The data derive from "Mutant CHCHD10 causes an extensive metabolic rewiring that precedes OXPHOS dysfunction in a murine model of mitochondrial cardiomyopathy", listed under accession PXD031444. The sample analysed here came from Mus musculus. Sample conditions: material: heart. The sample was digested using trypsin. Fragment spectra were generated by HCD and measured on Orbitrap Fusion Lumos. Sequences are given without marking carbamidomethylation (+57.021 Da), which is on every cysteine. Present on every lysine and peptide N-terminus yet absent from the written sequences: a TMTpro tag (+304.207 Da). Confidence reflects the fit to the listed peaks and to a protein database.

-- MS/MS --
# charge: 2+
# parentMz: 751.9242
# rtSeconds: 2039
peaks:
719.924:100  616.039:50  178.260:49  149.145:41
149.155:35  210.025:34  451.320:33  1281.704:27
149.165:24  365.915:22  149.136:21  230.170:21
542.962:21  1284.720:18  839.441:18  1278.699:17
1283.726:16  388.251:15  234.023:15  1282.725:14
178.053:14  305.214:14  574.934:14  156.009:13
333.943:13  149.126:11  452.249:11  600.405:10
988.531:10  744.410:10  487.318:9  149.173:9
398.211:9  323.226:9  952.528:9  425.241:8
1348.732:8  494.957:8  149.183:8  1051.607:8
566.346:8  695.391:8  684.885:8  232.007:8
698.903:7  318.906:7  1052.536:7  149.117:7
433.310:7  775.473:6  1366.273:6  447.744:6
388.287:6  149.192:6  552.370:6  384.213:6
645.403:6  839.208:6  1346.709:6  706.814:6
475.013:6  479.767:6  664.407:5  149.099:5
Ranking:
1. M(ox)VLSGEDK, 0.90
Modifications: oxidation on M1
Monoisotopic mass: 1501.8307 Da
Error: +2.1 ppm
Cleavages seen: 6 of 7
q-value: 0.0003
Peak annotations:
  305.214 cleaved tag
  433.310 y1-H2O
  451.320 y1
  452.249 b1
  487.318 b2-CH4SO
  566.346 y2
  600.405 b3-CH4SO
  664.407 b3
  695.391 y3
  719.924 precursor-CH4SO^2
  839.441 y5
  952.528 y6
  988.531 b7-CH4SO
  1051.607 y7
  1052.536 b7